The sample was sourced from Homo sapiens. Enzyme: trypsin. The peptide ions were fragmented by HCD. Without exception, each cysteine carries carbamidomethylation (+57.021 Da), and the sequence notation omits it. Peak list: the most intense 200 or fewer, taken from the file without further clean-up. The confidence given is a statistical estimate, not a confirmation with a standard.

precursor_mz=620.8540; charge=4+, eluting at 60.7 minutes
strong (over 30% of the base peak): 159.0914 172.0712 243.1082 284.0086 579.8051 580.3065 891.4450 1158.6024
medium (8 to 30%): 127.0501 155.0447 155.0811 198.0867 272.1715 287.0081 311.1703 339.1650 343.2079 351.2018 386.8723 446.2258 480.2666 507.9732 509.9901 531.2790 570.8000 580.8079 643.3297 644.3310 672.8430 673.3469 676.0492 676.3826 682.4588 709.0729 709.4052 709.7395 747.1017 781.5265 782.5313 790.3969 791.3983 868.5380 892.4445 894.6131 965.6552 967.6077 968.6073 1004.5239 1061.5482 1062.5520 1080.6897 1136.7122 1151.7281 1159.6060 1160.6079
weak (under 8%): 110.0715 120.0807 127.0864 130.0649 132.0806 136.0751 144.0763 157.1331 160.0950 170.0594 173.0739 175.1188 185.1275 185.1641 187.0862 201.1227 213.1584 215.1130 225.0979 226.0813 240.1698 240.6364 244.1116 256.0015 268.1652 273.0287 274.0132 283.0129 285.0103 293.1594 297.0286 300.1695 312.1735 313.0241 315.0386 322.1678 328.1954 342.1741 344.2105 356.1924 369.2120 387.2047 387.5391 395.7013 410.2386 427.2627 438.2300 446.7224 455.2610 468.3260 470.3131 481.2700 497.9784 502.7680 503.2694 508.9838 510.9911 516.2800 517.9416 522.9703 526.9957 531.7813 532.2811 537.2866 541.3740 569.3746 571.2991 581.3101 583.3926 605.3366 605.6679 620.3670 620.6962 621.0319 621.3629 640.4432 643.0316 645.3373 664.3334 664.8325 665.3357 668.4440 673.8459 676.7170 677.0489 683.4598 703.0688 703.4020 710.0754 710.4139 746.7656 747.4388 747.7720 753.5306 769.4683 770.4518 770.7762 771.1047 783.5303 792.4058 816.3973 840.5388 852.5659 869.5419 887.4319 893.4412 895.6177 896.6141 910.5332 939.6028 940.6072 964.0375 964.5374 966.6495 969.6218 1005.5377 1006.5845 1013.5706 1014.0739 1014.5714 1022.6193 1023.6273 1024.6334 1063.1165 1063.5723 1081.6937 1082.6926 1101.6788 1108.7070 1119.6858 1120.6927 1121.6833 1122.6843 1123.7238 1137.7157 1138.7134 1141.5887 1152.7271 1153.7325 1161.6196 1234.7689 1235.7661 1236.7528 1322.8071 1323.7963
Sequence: GNALVVLRSLLWPGLTFYHAPR (near certain)
Formula: C118H182N32O27
Precursor error: +0.7 ppm
Share of listed intensity explained: 67%
Cleavages seen: 18 of 21
Protein: Radial spoke head protein 9 homolog (RSPH9, Q9H1X1)
Position in protein: 233-254
Protein's organism: Homo sapiens
Stretches of unproven order: G1-N2, R8-L10
Ion assignments: H immonium 110.0715; F immonium 120.0807; internal-PG-28 127.0864; Y immonium 136.0751; a2 144.0763; b2-17 155.0447; internal-PG 155.0811; internal-AL-28 157.1331; W immonium 159.0914; W immonium iso1 160.0950; b2 172.0712; b2 iso1 173.0739; y1 175.1188; internal-AL 185.1275; internal-LV-28 185.1641; internal-SL 201.1227; internal-LV 213.1584; y5^3 215.1130; b3-18 225.0979; b3-17 226.0813; y4^2 240.6364; b3 243.1082; b3 iso1 244.1116; internal-PGL 268.1652; y2 272.1715; internal-LW 300.1695; y5^2 322.1678; a4 328.1954; b4-17 339.1650; y3 343.2079; y3 iso1 344.2105; b4 356.1924; internal-PGLT 369.2120; y10^3 386.8723; y10^3 iso1 387.2047; y10^3 iso2 387.5391; y6^2 395.7013; a5 427.2627; b5-17 438.2300; y7^2 446.2258; b5 455.2610; internal-VVLR 468.3260; y4 480.2666; y4 iso1 481.2700; y8^2 502.7680; y8^2 iso1 503.2694; internal-PGLTF 516.2800; y9^2 531.2790; y9^2 iso1 531.7813; y9^2 iso2 532.2811; y10-18^2 570.8000; y10-18^2 iso1 571.2991; y10^2 579.8051; y10^2 iso1 580.3065; y10^2 iso2 580.8079; y10^2 iso3 581.3101; y15^3 605.3366; y15^3 iso1 605.6679; y16^3 643.0316; y5 643.3297; y5 iso1 644.3310; y5 iso2 645.3373; y11-17^2 664.3334; y11-17^2 iso1 664.8325; y11-17^2 iso2 665.3357; y11^2 672.8430; y11^2 iso1 673.3469; y11^2 iso2 673.8459; y17^3 676.0492; y17^3 iso1 676.3826; y17^3 iso2 676.7170; y17^3 iso3 677.0489; y18^3 709.0729; y18^3 iso1 709.4052; y18^3 iso2 709.7395; y18^3 iso3 710.0754; y19^3 746.7656; y19^3 iso1 747.1017; y19^3 iso2 747.4388; y19^3 iso3 747.7720; y20^3 770.4518; y6 790.3969; y6 iso1 791.3983; y6 iso2 792.4058; y7 891.4450; y7 iso1 892.4445; y7 iso2 893.4412; y16^2 964.0375; y16^2 iso1 964.5374; y8 1004.5239; y17^2 1013.5706; y17^2 iso1 1014.0739; y17^2 iso2 1014.5714; b10 1023.6273; b10 iso1 1024.6334; y9 1061.5482; y9 iso1 1062.5520; b11-17 1119.6858; b11-17 iso1 1120.6927; b11 1136.7122; b11 iso1 1137.7157; b11 iso2 1138.7134; y10 1158.6024; y10 iso1 1159.6060; y10 iso2 1160.6079; y10 iso3 1161.6196